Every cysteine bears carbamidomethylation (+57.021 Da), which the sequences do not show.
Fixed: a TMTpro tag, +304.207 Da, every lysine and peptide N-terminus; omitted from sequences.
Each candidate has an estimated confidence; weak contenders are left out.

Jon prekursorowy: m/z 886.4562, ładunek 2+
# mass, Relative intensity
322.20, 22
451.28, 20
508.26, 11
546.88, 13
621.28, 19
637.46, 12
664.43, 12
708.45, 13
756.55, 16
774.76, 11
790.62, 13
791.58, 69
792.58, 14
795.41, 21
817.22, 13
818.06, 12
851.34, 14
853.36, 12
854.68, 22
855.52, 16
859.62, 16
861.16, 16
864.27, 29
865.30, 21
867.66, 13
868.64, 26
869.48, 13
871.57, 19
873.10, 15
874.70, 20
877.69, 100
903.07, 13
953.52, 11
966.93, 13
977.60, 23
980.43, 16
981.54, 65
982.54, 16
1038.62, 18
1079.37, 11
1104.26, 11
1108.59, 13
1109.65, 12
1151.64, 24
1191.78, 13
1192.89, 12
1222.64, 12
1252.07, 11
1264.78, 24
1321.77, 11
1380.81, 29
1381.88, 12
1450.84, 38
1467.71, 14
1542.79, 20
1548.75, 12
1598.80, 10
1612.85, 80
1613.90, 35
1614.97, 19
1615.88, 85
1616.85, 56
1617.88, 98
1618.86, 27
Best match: SGTNMGEGLLGEFR [0.99]
Elemental formula: C69[13C]7H123N19[15N]2O25S
Precursor error: +4.7 ppm
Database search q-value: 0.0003
Protein: Diacylglycerol kinase epsilon (DGKE, P52429)
Position in protein: 228-241
Precursor neutral mass: 1770.898 Da
Order taken from the database: G2-T3, G6-E7, F13-R14
Annotation: y2 (322.20), y3 (451.28), y4 (508.26), y5 (621.28), b4 (664.43), y7 (791.58), y7 isotope (792.58), b5 (795.41), p-H2O²⁺ (877.69), y9 (977.60), b7 (981.54), b7 isotope (982.54), b8 (1038.62), y10 (1108.59), b9 (1151.64), y11 (1222.64), b10 (1264.78), b11 (1321.77), y13 (1380.81), y13 isotope (1381.88), b12 (1450.84)

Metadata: The specimen is from Homo sapiens. Conditions of this sample: strain: HEK293A; material: cells; extract: streptavidin pulldown of biotinylated proteins; multiplexed conditions: Galphaq(Q209L)-TurboID, Galphaq(wild type)-TurboID, TurboID-CaaX control. The digestion used trypsin. Measured on Orbitrap Fusion (CID). Low-resolution MS/MS; allow 0.5 m/z on fragment masses.